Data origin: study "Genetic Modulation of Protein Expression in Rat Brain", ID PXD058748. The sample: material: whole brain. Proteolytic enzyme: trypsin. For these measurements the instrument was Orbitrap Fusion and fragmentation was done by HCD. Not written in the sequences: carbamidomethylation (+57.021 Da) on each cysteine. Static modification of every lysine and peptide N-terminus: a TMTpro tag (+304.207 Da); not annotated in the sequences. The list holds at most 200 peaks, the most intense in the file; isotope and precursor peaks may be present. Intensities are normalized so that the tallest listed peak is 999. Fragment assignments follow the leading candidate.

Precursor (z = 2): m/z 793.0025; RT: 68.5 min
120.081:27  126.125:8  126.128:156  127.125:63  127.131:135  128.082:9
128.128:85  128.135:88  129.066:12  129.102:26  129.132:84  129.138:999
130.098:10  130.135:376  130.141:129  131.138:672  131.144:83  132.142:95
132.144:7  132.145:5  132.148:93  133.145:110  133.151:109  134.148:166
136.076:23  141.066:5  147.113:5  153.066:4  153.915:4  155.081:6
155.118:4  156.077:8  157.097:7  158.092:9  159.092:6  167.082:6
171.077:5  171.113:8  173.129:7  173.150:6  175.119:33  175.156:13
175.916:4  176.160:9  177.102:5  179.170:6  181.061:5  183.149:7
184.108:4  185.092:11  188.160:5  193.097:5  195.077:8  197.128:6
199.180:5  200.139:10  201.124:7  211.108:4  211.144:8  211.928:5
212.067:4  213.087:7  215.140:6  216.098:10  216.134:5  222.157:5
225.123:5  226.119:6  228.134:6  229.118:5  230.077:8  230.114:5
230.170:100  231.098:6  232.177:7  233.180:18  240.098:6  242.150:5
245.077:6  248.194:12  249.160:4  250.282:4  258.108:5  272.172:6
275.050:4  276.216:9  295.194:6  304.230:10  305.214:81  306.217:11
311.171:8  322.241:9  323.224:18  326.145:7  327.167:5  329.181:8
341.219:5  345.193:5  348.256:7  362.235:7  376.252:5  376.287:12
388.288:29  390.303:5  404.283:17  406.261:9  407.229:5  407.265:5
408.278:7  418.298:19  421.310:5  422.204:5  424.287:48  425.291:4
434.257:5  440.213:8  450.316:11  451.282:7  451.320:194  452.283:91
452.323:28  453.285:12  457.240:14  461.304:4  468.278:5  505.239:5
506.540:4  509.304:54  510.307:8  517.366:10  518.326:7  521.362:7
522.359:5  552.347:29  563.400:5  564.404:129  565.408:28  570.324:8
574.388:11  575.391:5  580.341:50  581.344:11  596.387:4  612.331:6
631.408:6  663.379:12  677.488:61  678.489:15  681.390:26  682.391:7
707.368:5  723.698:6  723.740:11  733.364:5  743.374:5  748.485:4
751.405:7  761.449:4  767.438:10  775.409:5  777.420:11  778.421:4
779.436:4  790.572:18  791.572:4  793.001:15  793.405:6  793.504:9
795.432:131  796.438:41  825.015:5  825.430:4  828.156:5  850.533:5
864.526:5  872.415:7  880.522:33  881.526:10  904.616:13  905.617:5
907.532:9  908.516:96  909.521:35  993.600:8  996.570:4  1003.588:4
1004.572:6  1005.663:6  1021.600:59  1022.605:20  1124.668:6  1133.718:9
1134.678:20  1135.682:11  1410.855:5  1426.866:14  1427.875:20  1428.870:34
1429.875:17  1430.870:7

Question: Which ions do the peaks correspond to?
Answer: 451.320: y1, 564.404: y2, 677.488: y3, 790.572: y4, 904.616: y5, 1005.663: y6, 1133.718: y8, 452.283: b1, 509.304: b2, 580.341: b3, 681.390: b4, 795.432: b5, 908.516: b6, 1021.600: b7, 1134.678: b8, 663.379: b4-H2O, 777.420: b5-H2O, 1003.588: b7-H2O, 1004.572: b7-NH3, 424.287: a1, 552.347: a3, 767.438: a5, 880.522: a6, 993.600: a7, 793.001: parent++, 129.066: internal GA, 200.139: internal NI-CO, 216.098: internal TN, 228.134: internal NI, 230.114: internal GAT, 311.171: internal TNI-H2O, 329.181: internal TNI, 341.219: internal NII, 120.081: Imm-F, 305.214: tag ion, 126.125: reporter, 126.128: reporter, 127.125: reporter, 127.131: reporter, 128.128: reporter, 128.135: reporter, 129.132: reporter, 129.138: reporter, 130.135: reporter, 130.141: reporter, 131.138: reporter, 131.144: reporter, 132.142: reporter, 132.144: reporter, 132.145: reporter, 132.148: reporter, 133.145: reporter, 133.151: reporter, 134.148: reporter, 306.217: tag ion isotope, 425.291: a1 isotope, 452.323: y1 isotope, 453.285: b1 isotope, 510.307: b2 isotope, 565.408: y2 isotope, 581.344: b3 isotope, 678.489: y3 isotope, 682.391: b4 isotope, 778.421: b5-H2O isotope, 791.572: y4 isotope, 793.504: parent++ isotope, 796.438: b5 isotope, 881.526: a6 isotope, 905.617: y5 isotope, 909.521: b6 isotope, 1022.605: b7 isotope, 1135.682: b8 isotope

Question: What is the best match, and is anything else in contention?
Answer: FGATNIILK (99%)

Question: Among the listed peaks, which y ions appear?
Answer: y1, y2, y3, y4, y5, y6 and y8.

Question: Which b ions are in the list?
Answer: b1, b2, b3, b4, b5, b6, b7 and b8.